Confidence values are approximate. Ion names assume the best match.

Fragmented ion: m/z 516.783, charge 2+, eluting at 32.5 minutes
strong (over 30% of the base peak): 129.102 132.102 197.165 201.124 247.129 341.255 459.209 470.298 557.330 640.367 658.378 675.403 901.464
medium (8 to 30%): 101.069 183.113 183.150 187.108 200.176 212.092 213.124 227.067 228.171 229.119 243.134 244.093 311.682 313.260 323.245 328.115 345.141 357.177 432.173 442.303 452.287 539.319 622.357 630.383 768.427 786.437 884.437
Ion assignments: 132.102 = y1 | 247.129 = y2 | 228.171 = b2 | 341.255 = b3 | 470.298 = b4 | 557.330 = b5 | 658.378 = b6 | 786.437 = b7 | 901.464 = b8 | 229.119 = y2-H2O | 357.177 = y3-H2O | 459.209 = y4-NH3 | 323.245 = b3-H2O | 452.287 = b4-H2O | 539.319 = b5-H2O | 640.367 = b6-H2O | 768.427 = b7-H2O | 884.437 = b8-NH3 | 200.176 = a2 | 313.260 = a3 | 442.303 = a4 | 630.383 = a6 | 243.134 = internal IE | 244.093 = internal QD | 345.141 = internal TQD | 432.173 = internal STQD
Candidate: KVIESTQDL
How sure: 99%
Competing matches: -
Mods: none | Share of listed intensity explained: 70% | Backbone bonds with an ion: 7 of 8 | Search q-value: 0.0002 | Protein match: Spectrin beta chain, non-erythrocytic 1 (SPTBN1, Q01082) | Location: 976-984 | Measured neutral mass: 1031.551 Da

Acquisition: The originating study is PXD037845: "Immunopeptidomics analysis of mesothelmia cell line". Origin (species): Homo sapiens. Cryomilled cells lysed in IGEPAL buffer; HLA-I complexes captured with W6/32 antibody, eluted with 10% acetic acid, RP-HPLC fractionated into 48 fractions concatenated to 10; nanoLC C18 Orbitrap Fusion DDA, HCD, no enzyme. Prep note: protease digestion skipped. Instrument used: Orbitrap Fusion.